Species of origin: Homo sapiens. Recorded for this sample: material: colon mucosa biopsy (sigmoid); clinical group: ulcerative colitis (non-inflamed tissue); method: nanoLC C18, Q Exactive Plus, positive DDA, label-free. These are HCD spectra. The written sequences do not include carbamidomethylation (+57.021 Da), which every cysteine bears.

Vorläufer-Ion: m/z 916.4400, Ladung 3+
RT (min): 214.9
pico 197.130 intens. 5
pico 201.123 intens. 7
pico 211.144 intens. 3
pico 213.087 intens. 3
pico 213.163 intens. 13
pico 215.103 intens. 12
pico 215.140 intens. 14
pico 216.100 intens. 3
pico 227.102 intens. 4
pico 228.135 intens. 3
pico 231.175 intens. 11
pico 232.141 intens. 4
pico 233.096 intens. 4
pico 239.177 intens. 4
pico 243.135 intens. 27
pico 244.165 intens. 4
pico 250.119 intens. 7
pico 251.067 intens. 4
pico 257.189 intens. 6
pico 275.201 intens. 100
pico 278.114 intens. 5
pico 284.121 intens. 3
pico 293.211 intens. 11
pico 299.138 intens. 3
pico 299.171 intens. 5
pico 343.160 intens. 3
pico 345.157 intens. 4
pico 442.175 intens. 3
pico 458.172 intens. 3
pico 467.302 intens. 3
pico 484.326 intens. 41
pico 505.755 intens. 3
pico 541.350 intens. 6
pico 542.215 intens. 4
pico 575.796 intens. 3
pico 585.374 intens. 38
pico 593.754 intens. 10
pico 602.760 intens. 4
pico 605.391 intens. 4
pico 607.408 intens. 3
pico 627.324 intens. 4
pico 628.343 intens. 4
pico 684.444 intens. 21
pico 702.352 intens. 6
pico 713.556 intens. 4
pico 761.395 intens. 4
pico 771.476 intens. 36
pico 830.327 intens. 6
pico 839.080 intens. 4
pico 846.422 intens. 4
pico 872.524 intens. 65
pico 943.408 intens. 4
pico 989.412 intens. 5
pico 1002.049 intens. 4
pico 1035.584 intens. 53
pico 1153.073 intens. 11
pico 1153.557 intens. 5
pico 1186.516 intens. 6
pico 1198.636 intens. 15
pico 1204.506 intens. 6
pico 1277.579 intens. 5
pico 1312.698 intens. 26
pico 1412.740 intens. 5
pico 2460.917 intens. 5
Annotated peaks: {"484.326": "y4", "585.374": "y5 +T", "684.444": "y6 +V", "771.476": "y7 +S", "872.524": "y8 +T", "1035.584": "y9 +Y", "1198.636": "y10 +Y", "1312.698": "y11 +N", "243.135": "b2 +IE", "1204.506": "b11", "467.302": "y4-NH3", "830.327": "b7-NH3", "1186.516": "b11-H2O", "215.140": "a2", "197.130": "int(PV)", "201.123": "int(VT)", "216.100": "int(NT)", "233.096": "int(TM)", "250.119": "int(NY-CO)", "278.114": "int(NY)"}
Top hit: IEMNTEEAANTMVNYYTSVTPVLR via the M+1 peak
ID confidence: probable
Runners-up: IEMNTEEAANTMVN[Deamidated]YYTSVTPVLR (unlikely)
Mods: none; Formula: C118H188N30O41S2; Bond coverage: 10 of 23; Protein match: Polypyrimidine tract-binding protein 1 (PTBP1, P26599); Residues: 99-122; Species: Homo sapiens